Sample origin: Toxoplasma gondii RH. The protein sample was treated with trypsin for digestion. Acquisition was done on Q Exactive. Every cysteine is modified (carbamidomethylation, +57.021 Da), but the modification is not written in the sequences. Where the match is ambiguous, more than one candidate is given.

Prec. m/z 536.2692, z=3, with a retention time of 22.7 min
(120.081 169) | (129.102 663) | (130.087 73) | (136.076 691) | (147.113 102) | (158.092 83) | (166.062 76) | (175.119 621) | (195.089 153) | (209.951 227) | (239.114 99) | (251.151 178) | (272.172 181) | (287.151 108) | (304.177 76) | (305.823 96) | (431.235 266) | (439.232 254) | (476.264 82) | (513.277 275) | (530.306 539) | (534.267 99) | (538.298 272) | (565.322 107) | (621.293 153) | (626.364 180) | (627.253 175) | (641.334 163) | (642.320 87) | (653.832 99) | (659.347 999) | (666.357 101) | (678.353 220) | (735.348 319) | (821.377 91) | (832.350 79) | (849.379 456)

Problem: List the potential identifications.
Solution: {"RFETSNNVEVQQR": "99%"}

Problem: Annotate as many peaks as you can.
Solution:
m/z 175.119: y1
m/z 431.235: y3
m/z 530.306: y4
m/z 659.347: y5
m/z 304.177: b2
m/z 534.267: b4
m/z 621.293: b5
m/z 735.348: b6
m/z 849.379: b7
m/z 158.092: y1-NH3
m/z 513.277: y4-NH3
m/z 641.334: y5-H2O
m/z 642.320: y5-NH3
m/z 287.151: b2-NH3
m/z 832.350: b7-NH3
m/z 120.081: immonium F

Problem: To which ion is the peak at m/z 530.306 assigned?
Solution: m/z 530.306 represents y4, namely the last 4 residues (VQQR), charge 1+.

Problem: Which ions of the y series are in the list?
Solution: y1, y3, y4 and y5.